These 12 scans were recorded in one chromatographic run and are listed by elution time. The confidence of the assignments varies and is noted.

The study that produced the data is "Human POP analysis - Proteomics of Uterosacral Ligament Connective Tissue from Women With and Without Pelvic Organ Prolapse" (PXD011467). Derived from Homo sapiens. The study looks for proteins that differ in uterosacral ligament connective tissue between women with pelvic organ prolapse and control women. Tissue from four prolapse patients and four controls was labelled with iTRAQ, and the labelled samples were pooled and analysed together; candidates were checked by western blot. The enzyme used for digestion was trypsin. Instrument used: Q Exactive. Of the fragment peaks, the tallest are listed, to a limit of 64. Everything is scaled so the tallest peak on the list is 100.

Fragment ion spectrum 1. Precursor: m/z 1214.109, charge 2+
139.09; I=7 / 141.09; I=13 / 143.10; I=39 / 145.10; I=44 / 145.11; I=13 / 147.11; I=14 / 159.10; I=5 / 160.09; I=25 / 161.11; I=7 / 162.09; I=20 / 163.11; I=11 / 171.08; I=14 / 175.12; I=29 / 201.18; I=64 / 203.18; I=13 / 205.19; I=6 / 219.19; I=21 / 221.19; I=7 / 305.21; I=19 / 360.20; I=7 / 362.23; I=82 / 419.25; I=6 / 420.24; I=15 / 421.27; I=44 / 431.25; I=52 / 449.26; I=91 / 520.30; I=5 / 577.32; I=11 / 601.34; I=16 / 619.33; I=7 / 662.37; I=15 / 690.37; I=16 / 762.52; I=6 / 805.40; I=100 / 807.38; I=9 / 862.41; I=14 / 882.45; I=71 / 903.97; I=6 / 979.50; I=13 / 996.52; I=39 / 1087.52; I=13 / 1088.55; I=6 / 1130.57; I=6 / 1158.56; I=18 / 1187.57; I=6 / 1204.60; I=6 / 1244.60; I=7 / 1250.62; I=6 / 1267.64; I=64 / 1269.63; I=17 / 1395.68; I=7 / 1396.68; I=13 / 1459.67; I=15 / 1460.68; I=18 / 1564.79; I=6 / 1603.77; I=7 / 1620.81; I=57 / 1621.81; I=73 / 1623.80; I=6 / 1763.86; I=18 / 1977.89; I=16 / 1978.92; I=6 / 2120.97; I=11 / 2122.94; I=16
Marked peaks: 175.12 (y1+ +R); 1620.81 (y14+); 362.23 (b1+ +(+304.21)-G); 419.25 (b2+ +G); 619.33 (b4+ +EA); 805.40 (b6+ +EG); 862.41 (b7+ +G); 690.37 (y5-H2O+); 1603.77 (y14-NH3+); 1269.63 (b11-H2O+); 520.30 (a3+); 1204.60 (prec-NH3++); 305.21 (intact tag); 1621.81 (y14+ isotope)
First choice: (+304.21)-GGEAEGGRPGDSTLEERTFR isolated at M+2
Probability: 0.55

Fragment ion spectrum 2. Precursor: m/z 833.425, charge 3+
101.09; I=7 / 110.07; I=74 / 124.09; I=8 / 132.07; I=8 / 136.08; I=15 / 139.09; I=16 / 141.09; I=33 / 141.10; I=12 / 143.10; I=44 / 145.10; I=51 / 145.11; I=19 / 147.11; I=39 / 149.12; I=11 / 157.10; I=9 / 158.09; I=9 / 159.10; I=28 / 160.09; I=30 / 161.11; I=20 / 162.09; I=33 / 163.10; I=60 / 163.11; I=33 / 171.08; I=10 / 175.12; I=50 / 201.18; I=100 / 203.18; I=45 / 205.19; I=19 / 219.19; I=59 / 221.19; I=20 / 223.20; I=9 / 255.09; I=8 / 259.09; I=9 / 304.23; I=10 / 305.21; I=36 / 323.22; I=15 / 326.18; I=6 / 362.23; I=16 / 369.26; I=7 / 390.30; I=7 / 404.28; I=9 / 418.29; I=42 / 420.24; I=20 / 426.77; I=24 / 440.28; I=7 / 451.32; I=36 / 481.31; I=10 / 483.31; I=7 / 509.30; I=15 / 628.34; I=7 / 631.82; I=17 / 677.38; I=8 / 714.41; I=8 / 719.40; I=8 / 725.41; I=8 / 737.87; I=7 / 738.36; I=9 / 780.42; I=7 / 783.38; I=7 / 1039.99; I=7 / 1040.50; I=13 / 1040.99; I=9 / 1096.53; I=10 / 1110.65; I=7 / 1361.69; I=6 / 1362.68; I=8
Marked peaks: 175.12 (y1+ +R); 677.38 (y6+); 631.82 (y10++); 737.87 (y12++ +PD); 1039.99 (y18++); 418.29 (b1+ +(+304.21)-I); 158.09 (y1-NH3+); 390.30 (a1+); 110.07 (immonium H); 136.08 (immonium Y); 1040.50 (y18++ isotope)
First choice: (+304.21)-IVSSAMEPDREYHFGQAVR isolated at M+2
Probability: 0.65

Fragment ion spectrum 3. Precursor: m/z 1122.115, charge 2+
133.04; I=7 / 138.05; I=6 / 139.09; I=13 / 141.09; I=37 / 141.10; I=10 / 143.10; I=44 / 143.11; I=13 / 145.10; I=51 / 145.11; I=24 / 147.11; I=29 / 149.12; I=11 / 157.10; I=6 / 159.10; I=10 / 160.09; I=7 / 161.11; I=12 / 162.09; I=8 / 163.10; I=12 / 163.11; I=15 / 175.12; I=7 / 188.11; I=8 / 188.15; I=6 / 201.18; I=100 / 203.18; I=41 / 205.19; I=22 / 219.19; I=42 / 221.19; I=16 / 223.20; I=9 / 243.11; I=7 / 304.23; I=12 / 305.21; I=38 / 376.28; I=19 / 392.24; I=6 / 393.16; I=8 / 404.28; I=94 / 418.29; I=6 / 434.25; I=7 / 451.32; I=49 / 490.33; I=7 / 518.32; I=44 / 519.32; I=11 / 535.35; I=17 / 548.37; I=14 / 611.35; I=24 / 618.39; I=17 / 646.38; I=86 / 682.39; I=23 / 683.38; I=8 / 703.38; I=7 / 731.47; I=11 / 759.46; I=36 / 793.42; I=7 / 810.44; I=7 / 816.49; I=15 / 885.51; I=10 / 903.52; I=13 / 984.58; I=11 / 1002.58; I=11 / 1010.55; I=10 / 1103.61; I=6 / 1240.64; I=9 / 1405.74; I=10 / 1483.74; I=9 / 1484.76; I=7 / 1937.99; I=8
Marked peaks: 451.32 (y1+ +K(+304.21)); 611.35 (y2+ +C(+57.02)); 682.39 (y3+ +A); 810.44 (y4+ +Q); 1010.55 (y6+ +SL); 1240.64 (y8+ +TE); 404.28 (b1+ +(+304.21)-V); 518.32 (b2+ +N); 646.38 (b3+ +Q); 759.46 (b4+ +I); 816.49 (b5+ +G); 903.52 (b6+ +S); 1002.58 (b7+ +V); 793.42 (y4-NH3+); 885.51 (b6-H2O+); 984.58 (b7-H2O+); 376.28 (a1+); 490.33 (a2+); 618.39 (a3+); 731.47 (a4+); 133.04 (immonium C(cam)); 305.21 (intact tag)
First choice: (+304.21)-VNQIGSVTESLQAC(+57.02)K(+304.21) isolated at M+1
Probability: 0.75
Competing matches: (+304.21)-VNQIGSVTESIQAC(+57.02)K(+304.21) isolated at M+1, probability 0.25
I/L variants: identical fragment masses.

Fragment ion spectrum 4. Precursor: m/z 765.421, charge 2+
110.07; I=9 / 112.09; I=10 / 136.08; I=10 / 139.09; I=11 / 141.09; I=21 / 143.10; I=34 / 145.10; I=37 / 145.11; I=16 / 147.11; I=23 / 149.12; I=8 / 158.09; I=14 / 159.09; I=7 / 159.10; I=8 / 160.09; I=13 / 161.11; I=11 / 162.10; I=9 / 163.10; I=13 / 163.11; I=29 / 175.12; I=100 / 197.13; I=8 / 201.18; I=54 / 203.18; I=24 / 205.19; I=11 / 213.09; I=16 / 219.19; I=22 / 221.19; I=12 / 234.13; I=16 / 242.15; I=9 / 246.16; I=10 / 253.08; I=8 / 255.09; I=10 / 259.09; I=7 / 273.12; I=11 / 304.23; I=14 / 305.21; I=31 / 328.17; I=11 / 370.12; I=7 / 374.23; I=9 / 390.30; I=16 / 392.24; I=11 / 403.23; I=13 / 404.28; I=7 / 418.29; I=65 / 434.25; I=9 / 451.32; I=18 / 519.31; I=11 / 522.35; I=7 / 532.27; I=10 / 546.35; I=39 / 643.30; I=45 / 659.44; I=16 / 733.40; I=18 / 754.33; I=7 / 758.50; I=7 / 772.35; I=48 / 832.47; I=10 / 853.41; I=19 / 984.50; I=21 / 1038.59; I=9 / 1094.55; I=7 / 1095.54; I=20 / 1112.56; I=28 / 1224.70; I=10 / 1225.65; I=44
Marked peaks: 175.12 (y1+ +R); 403.23 (y3+ +LD); 532.27 (y4+ +E); 643.30 (y5+ +E(-18.01)); 772.35 (y6+ +E); 984.50 (y8+ +LV); 1112.56 (y9+ +Q); 418.29 (b1+ +(+304.21)-I); 546.35 (b2+ +Q); 659.44 (b3+ +L); 758.50 (b4+ +V); 158.09 (y1-NH3+); 273.12 (y2-NH3+); 754.33 (y6-H2O+); 853.41 (y7-H2O+); 1094.55 (y9-H2O+); 1095.54 (y9-NH3+); 390.30 (a1+); 242.15 (int(QL)); 370.12 (int(EE(-18.01)E)); 112.09 (immonium R-NH3)
First choice: (+304.21)-IQLVEE(-18.01)ELDR
Probability: 0.75
Competing matches: (+304.21)-IQLVE(-18.01)EELDR, probability 0.10
These differ only in where the modification sits.

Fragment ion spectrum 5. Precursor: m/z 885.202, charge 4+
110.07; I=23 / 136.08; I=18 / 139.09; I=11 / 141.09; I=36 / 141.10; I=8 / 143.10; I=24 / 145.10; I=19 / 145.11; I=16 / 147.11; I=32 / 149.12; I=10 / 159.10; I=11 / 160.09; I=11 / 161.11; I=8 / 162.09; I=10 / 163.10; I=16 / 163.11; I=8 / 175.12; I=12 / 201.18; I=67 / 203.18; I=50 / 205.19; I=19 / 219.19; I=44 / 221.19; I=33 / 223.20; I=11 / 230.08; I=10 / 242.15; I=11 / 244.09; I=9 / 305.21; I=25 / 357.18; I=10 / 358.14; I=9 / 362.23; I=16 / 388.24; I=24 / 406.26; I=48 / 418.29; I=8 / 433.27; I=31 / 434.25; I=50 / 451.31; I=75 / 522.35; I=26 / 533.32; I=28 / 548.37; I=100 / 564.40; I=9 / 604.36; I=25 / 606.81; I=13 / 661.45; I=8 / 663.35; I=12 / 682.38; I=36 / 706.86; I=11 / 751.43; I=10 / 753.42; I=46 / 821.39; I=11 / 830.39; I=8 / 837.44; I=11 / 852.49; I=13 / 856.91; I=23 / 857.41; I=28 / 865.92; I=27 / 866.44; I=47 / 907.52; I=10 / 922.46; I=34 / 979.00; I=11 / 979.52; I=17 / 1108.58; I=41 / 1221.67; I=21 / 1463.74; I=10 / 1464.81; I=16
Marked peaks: 451.31 (y1+ +K(+304.21)); 522.35 (y2+ +A); 682.38 (y3+ +C(+57.02)); 753.42 (y4+ +A); 852.49 (y5+ +V); 406.26 (b1+ +(+304.21)-T); 606.81 (b9++); 663.35 (b10++ +L); 706.86 (b11++ +S); 830.39 (b13++ +C(+57.02)S); 865.92 (b14++ +A); 922.46 (b15++ +L); 979.00 (b16++ +L); 821.39 (b13-H2O++); 856.91 (b14-H2O++); 857.41 (b14-NH3++); 242.15 (int(AVA)); 357.18 (int(LQD)); 358.14 (int(QDN)); 110.07 (immonium H)
First choice: (+304.21)-TPGAVNAC(+57.02)HLSC(+57.02)SALLQDNIADAVAC(+57.02)AK(+304.21) isolated at M+2
Probability: 0.80
Competing matches: (+304.21)-TPGAVNAC(+57.02)HLSC(+57.02)SALLQDN(+0.98)IADAVAC(+57.02)AK(+304.21) isolated at M+1, probability 0.05
The extra dalton could be deamidation or an isotope peak.

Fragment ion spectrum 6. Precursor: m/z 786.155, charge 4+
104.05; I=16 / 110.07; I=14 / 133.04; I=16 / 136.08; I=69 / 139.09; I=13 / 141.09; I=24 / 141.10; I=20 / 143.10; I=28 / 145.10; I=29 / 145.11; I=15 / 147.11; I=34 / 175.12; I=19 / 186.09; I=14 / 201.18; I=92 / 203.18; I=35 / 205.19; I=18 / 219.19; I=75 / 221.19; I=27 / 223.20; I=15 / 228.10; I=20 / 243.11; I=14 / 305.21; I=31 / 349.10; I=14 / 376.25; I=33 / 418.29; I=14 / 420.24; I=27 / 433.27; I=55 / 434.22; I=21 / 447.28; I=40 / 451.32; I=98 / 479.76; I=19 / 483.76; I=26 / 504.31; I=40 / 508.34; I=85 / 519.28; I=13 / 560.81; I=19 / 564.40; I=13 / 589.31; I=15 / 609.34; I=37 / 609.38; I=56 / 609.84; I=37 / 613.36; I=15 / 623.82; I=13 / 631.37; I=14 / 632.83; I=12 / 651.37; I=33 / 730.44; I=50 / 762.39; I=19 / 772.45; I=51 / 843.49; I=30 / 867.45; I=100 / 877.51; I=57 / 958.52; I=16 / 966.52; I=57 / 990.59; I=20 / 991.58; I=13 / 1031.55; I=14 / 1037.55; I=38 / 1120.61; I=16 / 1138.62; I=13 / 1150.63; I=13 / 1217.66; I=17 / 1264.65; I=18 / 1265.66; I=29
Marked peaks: 451.32 (y1+ +K(+304.21)); 508.34 (y2+ +G); 609.38 (y3+ +T); 772.45 (y4+ +Y); 843.49 (y5+ +A); 1031.55 (y7+ +GM); 433.27 (b1+ +(+304.21)-Q); 504.31 (b2+ +A); 651.37 (b3+ +F); 867.45 (b5+ +TD); 966.52 (b6+ +V); 1037.55 (b7+ +A); 1264.65 (b10-H2O+); 186.09 (int(GQ)); 243.11 (int(GQG)); 349.10 (int(C(+57.02)GM)); 104.05 (immonium M); 133.04 (immonium C(cam)); 136.08 (immonium Y); 305.21 (intact tag); 1265.66 (b10-H2O+ isotope)
First choice: (+304.21)-QAFTDVATGSLGQGLGAAC(+57.02)GMAYTGK(+304.21) isolated at M+1
Probability: 0.98

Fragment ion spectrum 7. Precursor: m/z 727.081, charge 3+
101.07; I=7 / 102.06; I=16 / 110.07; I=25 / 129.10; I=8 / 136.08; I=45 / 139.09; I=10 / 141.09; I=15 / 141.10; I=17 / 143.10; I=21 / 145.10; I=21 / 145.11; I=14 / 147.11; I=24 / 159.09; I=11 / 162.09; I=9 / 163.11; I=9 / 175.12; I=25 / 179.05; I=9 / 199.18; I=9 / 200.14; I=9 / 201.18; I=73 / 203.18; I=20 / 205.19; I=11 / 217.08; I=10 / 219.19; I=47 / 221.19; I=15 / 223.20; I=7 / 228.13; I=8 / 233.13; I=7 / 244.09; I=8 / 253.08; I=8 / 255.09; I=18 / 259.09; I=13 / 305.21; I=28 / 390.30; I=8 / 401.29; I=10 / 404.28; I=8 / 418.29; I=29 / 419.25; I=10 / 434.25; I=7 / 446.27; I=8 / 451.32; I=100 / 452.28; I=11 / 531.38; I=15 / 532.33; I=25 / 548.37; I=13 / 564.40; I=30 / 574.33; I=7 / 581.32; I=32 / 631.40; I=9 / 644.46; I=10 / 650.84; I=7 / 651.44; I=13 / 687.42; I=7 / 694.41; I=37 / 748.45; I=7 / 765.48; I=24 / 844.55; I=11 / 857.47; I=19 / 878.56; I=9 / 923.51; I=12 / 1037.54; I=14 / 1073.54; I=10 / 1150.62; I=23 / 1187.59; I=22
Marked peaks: 451.32 (y1+ +K(+304.21)); 564.40 (y2+ +L); 651.44 (y3+ +S); 765.48 (y4+ +N); 878.56 (y5+ +L); 452.28 (b1+ +(+304.21)-F); 581.32 (b2+ +E); 694.41 (b3+ +I); 857.47 (b4+ +Y); 1073.54 (b6+ +SE); 1187.59 (b7+ +N); 748.45 (y4-NH3+); 102.06 (immonium E); 136.08 (immonium Y); 305.21 (intact tag)
First choice: (+304.21)-FEIYSENILNSLK(+304.21) isolated at M+1
Probability: 0.99

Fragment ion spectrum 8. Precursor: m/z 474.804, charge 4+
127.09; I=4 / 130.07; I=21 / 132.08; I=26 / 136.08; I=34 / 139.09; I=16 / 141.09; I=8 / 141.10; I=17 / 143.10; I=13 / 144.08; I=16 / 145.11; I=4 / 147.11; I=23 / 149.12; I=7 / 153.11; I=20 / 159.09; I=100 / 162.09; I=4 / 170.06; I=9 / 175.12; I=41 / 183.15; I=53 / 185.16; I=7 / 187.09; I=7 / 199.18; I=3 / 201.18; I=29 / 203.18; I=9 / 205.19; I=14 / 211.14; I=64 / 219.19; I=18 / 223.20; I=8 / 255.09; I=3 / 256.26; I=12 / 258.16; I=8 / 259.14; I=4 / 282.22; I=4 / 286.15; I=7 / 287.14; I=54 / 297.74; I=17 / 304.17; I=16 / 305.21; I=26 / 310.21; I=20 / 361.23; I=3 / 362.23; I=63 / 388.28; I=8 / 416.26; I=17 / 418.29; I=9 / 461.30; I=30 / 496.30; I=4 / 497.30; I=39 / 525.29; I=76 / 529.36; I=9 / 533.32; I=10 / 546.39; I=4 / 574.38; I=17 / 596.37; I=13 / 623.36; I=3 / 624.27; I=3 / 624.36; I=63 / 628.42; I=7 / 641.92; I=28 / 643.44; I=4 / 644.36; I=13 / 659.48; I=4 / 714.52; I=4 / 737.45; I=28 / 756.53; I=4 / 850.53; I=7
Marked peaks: 304.17 (y2+ +WV); 362.23 (b1+ +(+304.21)-G); 525.29 (b2+ +Y); 624.36 (b3+ +V); 737.45 (b4+ +I); 850.53 (b5+ +I); 641.92 (b6++ +K(+304.21)); 286.15 (y2-H2O+); 497.30 (a2+); 596.37 (a3+); 310.21 (int(PLV)); 643.44 (int(IK(+304.21)P)); 659.48 (int(IIK(+304.21))); 756.53 (int(IIK(+304.21)P)); 136.08 (immonium Y); 159.09 (immonium W); 305.21 (intact tag)
First choice: (+304.21)-GYVIIK(+304.21)PLVWV isolated at M+1
Probability: 0.99

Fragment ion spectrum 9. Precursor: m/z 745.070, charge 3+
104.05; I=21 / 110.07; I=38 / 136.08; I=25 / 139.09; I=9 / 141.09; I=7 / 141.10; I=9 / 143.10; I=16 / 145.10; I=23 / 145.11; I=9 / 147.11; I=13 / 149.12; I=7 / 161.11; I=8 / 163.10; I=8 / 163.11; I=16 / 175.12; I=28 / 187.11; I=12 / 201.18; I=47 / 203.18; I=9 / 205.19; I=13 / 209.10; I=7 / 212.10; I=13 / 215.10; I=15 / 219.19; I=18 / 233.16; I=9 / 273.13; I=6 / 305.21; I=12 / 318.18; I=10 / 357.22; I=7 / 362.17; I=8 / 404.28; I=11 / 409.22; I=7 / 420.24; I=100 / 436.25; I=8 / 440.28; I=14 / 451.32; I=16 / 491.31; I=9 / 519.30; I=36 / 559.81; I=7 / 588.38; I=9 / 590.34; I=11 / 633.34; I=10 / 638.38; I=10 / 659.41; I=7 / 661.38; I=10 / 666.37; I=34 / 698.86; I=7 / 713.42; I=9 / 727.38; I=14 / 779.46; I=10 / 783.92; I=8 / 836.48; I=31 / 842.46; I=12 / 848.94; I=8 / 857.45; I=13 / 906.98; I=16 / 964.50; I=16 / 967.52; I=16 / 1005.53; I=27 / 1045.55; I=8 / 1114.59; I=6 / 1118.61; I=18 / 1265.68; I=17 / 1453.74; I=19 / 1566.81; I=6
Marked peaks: 175.12 (y1+ +R); 1265.68 (y11+); 633.34 (y11++); 727.38 (y13++ +TS); 1566.81 (y14+ +L); 783.92 (y14++); 666.37 (b3+ +(+304.21)-M(+15.99)TL); 779.46 (b4+ +L); 1453.74 (b12+); 638.38 (a3+); 104.05 (immonium M); 136.08 (immonium Y); 305.21 (intact tag)
First choice: (+304.21)-M(+15.99)TLLTSGGAGMLYVRWR isolated at M+1
Probability: 0.30

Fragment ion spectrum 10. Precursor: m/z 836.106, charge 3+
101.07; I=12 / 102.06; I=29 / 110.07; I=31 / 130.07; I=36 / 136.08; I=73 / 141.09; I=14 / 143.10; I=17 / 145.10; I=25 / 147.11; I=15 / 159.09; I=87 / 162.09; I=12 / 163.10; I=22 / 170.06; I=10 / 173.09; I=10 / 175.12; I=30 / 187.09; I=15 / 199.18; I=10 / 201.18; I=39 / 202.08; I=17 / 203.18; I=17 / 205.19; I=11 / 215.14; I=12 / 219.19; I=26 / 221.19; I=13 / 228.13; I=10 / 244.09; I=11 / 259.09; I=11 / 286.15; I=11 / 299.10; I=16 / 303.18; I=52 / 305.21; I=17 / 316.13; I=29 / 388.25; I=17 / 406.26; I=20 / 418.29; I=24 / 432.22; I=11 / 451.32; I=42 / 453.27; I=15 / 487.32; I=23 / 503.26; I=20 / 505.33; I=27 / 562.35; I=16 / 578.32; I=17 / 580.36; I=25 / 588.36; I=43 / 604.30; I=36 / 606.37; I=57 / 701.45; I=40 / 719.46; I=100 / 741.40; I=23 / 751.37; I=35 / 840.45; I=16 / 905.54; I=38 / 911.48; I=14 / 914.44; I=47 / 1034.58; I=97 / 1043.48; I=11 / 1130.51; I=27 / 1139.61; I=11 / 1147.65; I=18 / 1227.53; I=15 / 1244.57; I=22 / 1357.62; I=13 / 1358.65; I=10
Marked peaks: 175.12 (y1+ +R); 303.18 (y2+ +Q); 432.22 (y3+ +E); 503.26 (y4+ +A); 604.30 (y5+ +T); 751.37 (y6+ +F); 914.44 (y7+ +Y); 1043.48 (y8+ +E); 1130.51 (y9+ +S); 1244.57 (y10+ +N); 1357.62 (y11+ +I); 406.26 (b1+ +(+304.21)-T); 505.33 (b2+ +V); 606.37 (b3+ +T); 719.46 (b4+ +I); 905.54 (b5+ +W); 1034.58 (b6+ +E); 1147.65 (b7+ +I); 286.15 (y2-NH3+); 1227.53 (y10-NH3+); 487.32 (b2-H2O+); 588.36 (b3-H2O+); 701.45 (b4-H2O+); 173.09 (int(TA)); 202.08 (int(NS)); 215.14 (int(TI)); 228.13 (int(IN)); 316.13 (int(WE)); 101.07 (immonium Q); 102.06 (immonium E); 136.08 (immonium Y); 159.09 (immonium W); 305.21 (intact tag)
First choice: (+304.21)-TVTIWEIINSEYFTAEQR isolated at M+2
Probability: 0.99

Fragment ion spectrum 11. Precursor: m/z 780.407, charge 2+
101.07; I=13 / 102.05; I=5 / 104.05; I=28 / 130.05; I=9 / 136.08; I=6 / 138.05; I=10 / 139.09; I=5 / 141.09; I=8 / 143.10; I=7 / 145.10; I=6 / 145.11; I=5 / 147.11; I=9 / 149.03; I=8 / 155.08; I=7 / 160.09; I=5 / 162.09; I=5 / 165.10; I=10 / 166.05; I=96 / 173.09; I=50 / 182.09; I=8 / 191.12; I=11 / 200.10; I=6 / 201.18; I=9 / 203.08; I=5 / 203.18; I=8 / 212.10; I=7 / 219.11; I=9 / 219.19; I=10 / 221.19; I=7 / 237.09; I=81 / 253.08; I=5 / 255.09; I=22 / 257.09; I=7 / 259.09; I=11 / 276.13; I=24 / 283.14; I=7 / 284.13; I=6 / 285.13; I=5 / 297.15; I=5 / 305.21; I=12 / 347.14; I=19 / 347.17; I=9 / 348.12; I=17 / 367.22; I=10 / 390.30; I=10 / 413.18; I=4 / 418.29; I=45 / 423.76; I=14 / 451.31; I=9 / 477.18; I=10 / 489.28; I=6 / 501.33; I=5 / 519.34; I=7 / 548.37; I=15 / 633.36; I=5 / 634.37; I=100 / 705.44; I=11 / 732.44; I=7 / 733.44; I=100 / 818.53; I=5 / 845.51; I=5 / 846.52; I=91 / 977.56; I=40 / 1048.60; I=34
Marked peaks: 166.05 (y1+ +M(+15.99)); 237.09 (y2+ +A); 418.29 (b1+ +(+304.21)-I); 519.34 (b2+ +T); 634.37 (b3+ +D); 733.44 (b4+ +V); 846.52 (b5+ +I); 977.56 (b6+ +M); 1048.60 (b7+ +A); 102.05 (y1-CH4SO+); 173.09 (y2-CH4SO+); 347.14 (y3-H2O+); 348.12 (y3-NH3+); 501.33 (b2-H2O+); 390.30 (a1+); 705.44 (a4+); 818.53 (a5+); 191.12 (int(AF-CO)); 200.10 (int(QA)); 203.08 (int(MA)); 219.11 (int(AF)); 276.13 (int(FQ)); 101.07 (immonium Q); 104.05 (immonium M); 305.21 (intact tag)
First choice: (+304.21)-ITDVIMAFQAM(+15.99)
Probability: 0.99

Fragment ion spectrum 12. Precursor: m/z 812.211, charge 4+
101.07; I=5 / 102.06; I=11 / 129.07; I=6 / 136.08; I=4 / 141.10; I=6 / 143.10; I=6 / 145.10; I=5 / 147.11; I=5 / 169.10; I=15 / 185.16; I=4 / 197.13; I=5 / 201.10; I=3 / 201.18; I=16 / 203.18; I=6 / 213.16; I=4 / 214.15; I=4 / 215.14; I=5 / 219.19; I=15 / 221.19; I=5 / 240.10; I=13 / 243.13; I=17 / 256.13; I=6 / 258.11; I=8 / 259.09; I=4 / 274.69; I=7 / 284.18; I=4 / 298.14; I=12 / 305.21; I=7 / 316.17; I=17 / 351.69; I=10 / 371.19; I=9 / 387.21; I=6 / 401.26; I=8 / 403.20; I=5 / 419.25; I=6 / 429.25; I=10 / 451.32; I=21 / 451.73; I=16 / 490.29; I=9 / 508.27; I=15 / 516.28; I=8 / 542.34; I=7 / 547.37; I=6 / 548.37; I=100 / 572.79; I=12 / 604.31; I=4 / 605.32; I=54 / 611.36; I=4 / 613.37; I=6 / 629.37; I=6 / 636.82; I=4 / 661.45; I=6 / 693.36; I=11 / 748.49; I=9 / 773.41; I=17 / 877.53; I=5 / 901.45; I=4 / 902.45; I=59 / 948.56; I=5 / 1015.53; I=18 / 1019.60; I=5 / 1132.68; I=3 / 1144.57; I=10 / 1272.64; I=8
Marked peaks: 451.32 (y1+ +K(+304.21)); 548.37 (y2+ +P); 274.69 (y2++); 661.45 (y3+ +L); 748.49 (y4+ +S); 877.53 (y5+ +E); 948.56 (y6+ +A); 1019.60 (y7+ +A); 1132.68 (y8+ +L); 419.25 (b1+ +(+304.21)-N); 490.29 (b2+ +A); 605.32 (b3+ +D); 773.41 (b5+ +PA); 902.45 (b6+ +E); 1015.53 (b7+ +L); 1144.57 (b8+ +E); 1272.64 (b9+ +Q); 141.10 (int(PA-CO)); 169.10 (int(PA)); 185.16 (int(IV-CO)); 213.16 (int(IV)); 215.14 (int(EL-CO)); 240.10 (int(EQ-H2O)); 243.13 (int(EL)); 256.13 (int(SPA)); 258.11 (int(EQ)); 298.14 (int(PAE)); 316.17 (int(PAF)); 371.19 (int(LEQ)); 403.20 (int(SPAF)); 429.25 (int(PAFI)); 613.37 (int(PAFILA)); 101.07 (immonium Q); 102.06 (immonium E); 305.21 (intact tag)
First choice: (+304.21)-NADPAELEQIVLSPAFILAAESLPK(+304.21) isolated at M+1
Probability: 0.99